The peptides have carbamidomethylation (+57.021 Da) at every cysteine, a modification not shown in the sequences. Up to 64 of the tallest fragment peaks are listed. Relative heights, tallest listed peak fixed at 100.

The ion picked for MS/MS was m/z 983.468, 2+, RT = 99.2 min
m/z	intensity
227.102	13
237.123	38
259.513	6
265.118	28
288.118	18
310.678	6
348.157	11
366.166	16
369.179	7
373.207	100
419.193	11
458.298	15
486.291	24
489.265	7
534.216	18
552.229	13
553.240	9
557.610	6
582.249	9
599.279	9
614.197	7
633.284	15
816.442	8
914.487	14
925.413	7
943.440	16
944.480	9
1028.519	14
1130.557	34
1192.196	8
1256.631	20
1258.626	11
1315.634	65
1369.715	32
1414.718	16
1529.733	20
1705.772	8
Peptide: TYTADVGQGEELSEIPEK
Confidence: 99%
Calculated monoisotopic mass: 1964.9215 Da
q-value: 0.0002
Taxon: Aquifex aeolicus
Precursor neutral mass: 1964.921 Da
Residues the ladder does not order: T1-Y2, G7-Q8, G9-E14, P16-K18
Ion assignments: 373.207 -> y3, 486.291 -> y4, 1130.557 -> y10, 1315.634 -> y12, 1529.733 -> y14, 265.118 -> b2, 366.166 -> b3, 552.229 -> b5, 348.157 -> b3-H2O, 419.193 -> b4-H2O, 534.216 -> b5-H2O, 633.284 -> b6-H2O, 237.123 -> a2, 227.102 -> PE internal, 288.118 -> TAD internal

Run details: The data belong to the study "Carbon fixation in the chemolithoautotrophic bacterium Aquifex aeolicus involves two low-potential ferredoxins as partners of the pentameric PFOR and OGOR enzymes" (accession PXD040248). Sampled organism(s): Aquifex aeolicus. enzyme=trypsin. Peptides were fragmented with HCD and the spectra were recorded on Q Exactive.